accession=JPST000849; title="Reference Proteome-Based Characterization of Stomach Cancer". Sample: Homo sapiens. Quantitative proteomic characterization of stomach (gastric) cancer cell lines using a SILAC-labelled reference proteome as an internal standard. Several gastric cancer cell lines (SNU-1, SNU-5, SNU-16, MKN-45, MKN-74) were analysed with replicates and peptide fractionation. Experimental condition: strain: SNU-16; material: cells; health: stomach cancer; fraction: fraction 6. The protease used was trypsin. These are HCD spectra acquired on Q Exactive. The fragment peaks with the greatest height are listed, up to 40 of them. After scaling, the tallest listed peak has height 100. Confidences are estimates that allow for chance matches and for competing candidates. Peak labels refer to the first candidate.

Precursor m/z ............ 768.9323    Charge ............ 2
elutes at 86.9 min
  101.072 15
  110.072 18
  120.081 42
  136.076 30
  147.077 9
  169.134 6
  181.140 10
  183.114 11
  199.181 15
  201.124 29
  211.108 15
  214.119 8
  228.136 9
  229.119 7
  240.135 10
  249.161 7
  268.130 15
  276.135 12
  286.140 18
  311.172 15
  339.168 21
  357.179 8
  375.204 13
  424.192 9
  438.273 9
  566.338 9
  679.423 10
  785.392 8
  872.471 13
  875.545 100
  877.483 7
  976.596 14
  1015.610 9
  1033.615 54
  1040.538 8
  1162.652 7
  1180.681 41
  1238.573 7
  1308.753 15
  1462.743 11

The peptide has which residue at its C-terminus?
Arginine (R)

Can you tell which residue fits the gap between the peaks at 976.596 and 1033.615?
They sit 57.019 apart, and that matches glycine (G) (residue mass 57.021).

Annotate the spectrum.
181.14: y1 +R(+6)
566.34: y5
679.42: y6 +I
875.55: y8 +PV
438.27: y8(2+)
976.60: y9 +T
1033.62: y10 +G
1180.68: y11 +F
1308.75: y13 +GA
229.12: b2 +EV
286.14: b3 +G
357.18: b4 +A
1015.61: y10-18
211.11: b2-18
268.13: b3-18
339.17: b4-18
201.12: a2
228.14: int(IN)
276.14: int(GAF)
375.20: int(VGAF)
120.08: imm(F)

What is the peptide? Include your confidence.
EVGAFGTPVINLGTR(+6)
Chance of being right: 99%

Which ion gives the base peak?
What appears at m/z 875.545 is y8, namely the last 8 residues (PVINLGTR), charge 1+.

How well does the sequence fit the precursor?
The calculated m/z equals 768.9274; accordingly, the error equals +6.3 ppm.

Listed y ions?
y1, y5, y6, y8, y9, y10, y11 and y13.

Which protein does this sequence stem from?
Bifunctional UDP-N-acetylglucosamine 2-epimerase/N-acetylmannosamine kinase (GNE, Q9Y223), residues 307 to 321.